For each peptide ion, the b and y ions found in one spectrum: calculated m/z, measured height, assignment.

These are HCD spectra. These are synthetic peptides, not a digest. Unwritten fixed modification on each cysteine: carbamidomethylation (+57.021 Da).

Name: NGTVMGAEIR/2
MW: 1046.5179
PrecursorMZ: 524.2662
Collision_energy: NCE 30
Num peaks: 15
172.072 13 b2
175.119 16 y1
273.119 21 b3
273.156 1 y5++
288.203 14 y2
338.676 4 y6++
372.188 4 b4
388.210 3 y7++
417.246 4 y3
488.283 7 y4
545.304 70 y5
676.345 100 y6
775.413 57 y7
876.461 12 y8
933.482 4 y9

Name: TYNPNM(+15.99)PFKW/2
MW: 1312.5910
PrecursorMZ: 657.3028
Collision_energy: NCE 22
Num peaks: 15
205.097 16 y1
265.118 58 b2
333.192 15 y2
379.161 28 b3
468.226 10 y7++
525.247 65 y8++
577.313 21 y4
606.779 6 y9++
724.349 3 y5
737.292 19 b6
838.392 4 y6
935.444 100 y7
981.413 13 b8
1049.487 89 y8
1109.508 13 b9

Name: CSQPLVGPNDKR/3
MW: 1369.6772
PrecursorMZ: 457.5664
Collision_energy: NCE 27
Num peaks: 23
152.111 5 y2++
175.119 6 y1
248.070 13 b2
303.214 33 y2
315.172 19 y5++
343.683 52 y6++
376.129 21 b3
393.217 18 y7++
418.241 3 y3
449.759 7 y8++
473.181 11 b4
498.285 100 y9++
532.284 6 y4
562.315 6 y10++
586.265 20 b5
605.831 11 y11++
629.337 21 y5
685.334 2 b6
686.358 61 y6
742.355 1 b7
785.426 29 y7
898.510 4 y8
995.563 5 y9

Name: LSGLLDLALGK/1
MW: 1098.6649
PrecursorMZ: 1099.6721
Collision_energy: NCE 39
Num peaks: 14
147.113 15 y1
201.123 25 b2
204.134 61 y2
258.145 100 b3
317.218 46 y3
371.229 60 b4
388.255 42 y4
484.313 18 b5
501.340 26 y5
599.340 44 b6
616.366 11 y6
712.424 5 b7
729.451 5 y7
783.461 6 b8